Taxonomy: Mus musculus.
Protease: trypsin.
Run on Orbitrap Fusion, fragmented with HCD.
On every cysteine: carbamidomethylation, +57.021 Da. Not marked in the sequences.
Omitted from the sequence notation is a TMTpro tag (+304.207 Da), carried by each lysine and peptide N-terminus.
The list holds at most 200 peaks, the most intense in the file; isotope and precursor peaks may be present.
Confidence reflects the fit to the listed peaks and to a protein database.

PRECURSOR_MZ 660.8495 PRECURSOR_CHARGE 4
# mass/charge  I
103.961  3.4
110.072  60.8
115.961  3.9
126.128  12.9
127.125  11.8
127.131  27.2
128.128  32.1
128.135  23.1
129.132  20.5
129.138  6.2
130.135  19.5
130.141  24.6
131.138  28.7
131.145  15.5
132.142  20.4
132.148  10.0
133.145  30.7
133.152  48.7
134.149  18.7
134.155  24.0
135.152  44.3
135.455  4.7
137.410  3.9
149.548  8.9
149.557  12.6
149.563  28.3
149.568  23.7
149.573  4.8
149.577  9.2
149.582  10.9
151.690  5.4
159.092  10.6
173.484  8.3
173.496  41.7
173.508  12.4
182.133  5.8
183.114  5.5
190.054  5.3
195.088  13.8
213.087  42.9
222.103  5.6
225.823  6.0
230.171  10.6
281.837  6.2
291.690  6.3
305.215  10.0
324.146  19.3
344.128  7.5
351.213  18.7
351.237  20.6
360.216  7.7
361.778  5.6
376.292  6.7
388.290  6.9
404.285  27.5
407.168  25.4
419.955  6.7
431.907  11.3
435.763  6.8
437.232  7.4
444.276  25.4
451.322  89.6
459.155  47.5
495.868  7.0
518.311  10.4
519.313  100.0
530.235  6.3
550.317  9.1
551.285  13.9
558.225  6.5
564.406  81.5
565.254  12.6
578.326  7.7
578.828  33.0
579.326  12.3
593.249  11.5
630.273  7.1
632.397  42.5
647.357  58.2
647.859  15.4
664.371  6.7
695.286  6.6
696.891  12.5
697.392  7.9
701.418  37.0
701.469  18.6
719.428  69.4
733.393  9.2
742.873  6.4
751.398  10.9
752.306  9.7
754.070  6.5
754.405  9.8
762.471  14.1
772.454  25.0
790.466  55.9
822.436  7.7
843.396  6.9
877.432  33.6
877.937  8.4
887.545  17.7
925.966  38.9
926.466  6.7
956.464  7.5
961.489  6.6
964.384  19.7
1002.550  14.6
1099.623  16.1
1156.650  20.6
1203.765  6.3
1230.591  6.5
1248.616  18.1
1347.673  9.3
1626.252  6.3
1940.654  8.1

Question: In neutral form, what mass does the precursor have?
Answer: The calculation (m/z − 1.00728) × 4 returns 2639.369 Da.

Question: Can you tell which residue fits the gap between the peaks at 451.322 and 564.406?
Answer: They sit 113.084 apart, and that matches leucine or isoleucine (L/I) (residue mass 113.084).

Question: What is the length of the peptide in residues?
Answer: Residues: 18.

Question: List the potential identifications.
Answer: {"VDISAPDMDVHGPDWHLK": "confident, 99%"}

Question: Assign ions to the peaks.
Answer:
451.322,y_1
564.406,y_2
701.469,y_3
351.237,y_3++
887.545,y_4
444.276,y_4++
1099.623,y_6
550.317,y_6++
1156.650,y_7
578.828,y_7++
647.357,y_8++
431.907,y_8+++
696.891,y_9++
754.405,y_10++
925.966,y_13++
961.489,y_14++
404.285,b_1
519.313,b_2
632.397,b_3
719.428,b_4
790.466,b_5
1002.550,b_7
1248.616,b_9
1347.673,b_10
742.873,b_11++
877.432,b_14++
435.763,y_4-NH3++
701.418,b_4-H2O
772.454,b_5-H2O
376.292,a_1
762.471,a_5
195.088,internal-HG
213.087,internal-PD
324.146,internal-WH
344.128,internal-PDM
407.168,internal-HGPD
437.232,internal-WHL
459.155,internal-PDMD
558.225,internal-PDMDV
695.286,internal-PDMDVH
110.072,immonium H
159.092,immonium W
305.215,cleaved tag
126.128,reporter ion
127.125,reporter ion
127.131,reporter ion
128.128,reporter ion
128.135,reporter ion
129.132,reporter ion
129.138,reporter ion
130.135,reporter ion
130.141,reporter ion
131.138,reporter ion
131.145,reporter ion
132.142,reporter ion
132.148,reporter ion
133.145,reporter ion
133.152,reporter ion
134.149,reporter ion
134.155,reporter ion
135.152,reporter ion
579.326,y_7++ M+1
647.859,y_8++ M+1
697.392,y_9++ M+1
877.937,b_14++ M+1
926.466,y_13++ M+1

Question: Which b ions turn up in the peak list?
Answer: b1, b2, b3, b4, b5, b7, b9, b10, b11 and b14.

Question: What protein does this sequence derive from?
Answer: AHNAK nucleoprotein (Ahnak, E9Q616), residues 4076 to 4093.

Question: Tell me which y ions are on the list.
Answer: y1, y2, y3, y4, y6, y7, y8, y9, y10, y13 and y14.